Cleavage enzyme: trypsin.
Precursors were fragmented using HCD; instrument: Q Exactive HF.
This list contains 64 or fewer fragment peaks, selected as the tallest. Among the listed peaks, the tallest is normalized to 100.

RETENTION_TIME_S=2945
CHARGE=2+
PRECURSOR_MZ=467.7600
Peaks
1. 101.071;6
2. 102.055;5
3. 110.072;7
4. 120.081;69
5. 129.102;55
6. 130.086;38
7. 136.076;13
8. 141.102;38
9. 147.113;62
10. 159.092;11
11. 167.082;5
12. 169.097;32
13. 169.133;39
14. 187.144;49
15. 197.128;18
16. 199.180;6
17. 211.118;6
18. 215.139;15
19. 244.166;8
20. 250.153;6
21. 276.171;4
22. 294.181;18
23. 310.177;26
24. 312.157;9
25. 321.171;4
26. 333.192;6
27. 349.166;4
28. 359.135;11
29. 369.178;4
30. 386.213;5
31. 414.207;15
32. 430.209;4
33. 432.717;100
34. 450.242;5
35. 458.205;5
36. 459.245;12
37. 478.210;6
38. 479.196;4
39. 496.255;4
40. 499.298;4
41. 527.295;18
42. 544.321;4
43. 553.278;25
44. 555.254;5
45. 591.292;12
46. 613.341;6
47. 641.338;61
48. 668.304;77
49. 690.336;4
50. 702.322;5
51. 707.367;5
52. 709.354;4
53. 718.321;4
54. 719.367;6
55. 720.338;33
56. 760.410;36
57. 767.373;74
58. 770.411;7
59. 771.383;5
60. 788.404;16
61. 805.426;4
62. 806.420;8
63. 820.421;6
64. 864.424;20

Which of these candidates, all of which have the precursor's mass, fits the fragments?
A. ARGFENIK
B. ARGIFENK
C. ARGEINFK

ARGEINFK, listed as C.

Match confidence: 0.98
Fragment assignments: y1 147.113, y2 294.181, y6 707.367, b4 414.207, b5 527.295, b6 641.338, b6++ 321.171, b7 788.404, y1-H2O 129.102, y1-NH3 130.086, y2-H2O 276.171, b2-NH3 211.118, b7-NH3 771.383, a4 386.213, a5 499.298, a6 613.341, a7 760.410, parent-NH3++ 459.245, Imm-E 102.055, Imm-F 120.081